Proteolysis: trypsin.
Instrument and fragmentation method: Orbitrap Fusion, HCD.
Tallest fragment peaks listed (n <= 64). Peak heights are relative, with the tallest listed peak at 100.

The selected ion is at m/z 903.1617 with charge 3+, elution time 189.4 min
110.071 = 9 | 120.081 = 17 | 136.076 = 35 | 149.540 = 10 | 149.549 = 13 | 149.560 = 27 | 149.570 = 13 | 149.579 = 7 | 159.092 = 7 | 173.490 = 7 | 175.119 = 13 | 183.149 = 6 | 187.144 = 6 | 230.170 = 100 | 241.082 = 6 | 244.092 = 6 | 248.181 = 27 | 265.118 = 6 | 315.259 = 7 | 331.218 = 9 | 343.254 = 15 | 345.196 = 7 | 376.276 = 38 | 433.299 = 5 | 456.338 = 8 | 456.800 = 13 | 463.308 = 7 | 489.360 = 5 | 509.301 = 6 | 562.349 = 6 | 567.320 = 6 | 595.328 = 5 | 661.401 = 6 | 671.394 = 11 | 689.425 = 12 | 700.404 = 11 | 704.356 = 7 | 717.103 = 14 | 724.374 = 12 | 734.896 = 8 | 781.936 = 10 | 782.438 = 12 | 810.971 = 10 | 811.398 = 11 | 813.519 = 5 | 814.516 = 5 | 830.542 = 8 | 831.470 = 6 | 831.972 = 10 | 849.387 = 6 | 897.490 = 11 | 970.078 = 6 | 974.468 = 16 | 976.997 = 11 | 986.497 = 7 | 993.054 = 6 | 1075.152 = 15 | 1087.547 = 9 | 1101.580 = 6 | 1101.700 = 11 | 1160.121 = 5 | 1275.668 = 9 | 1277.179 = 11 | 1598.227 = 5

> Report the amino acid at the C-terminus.
The residue is lysine (K).

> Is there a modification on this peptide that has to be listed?
Yes (a TMT 6/10/11-plex tag on the N-terminus and a TMT 6/10/11-plex tag on K20).

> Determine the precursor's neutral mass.
2706.463 Da, i.e. (m/z − 1.00728) × 3.

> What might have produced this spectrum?
1) [TMT6plex]-TTYESYLGADYITAVANLRK[TMT6plex] (99%)

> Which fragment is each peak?
tag ion (230.170), y1 (376.276), imm. Y (136.076), b6 (974.468), y6-NH3++ (456.800), b4 (724.374), y10++ (689.425), b5 (811.398), p-NH3+++ (897.490), y8 (1101.700), y13++ (810.971), b7 (1087.547), b1 (331.218), y5 (830.542), internal GAD (244.092), y5-NH3 M+1 (814.516), y5-NH3 (813.519), b3 (595.328)

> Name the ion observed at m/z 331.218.
What appears at m/z 331.218 is b1, namely the first residue (T), charge 1+.

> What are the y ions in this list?
y1, y5, y8, y10 and y13.

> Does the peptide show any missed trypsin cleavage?
1 missed: after R19.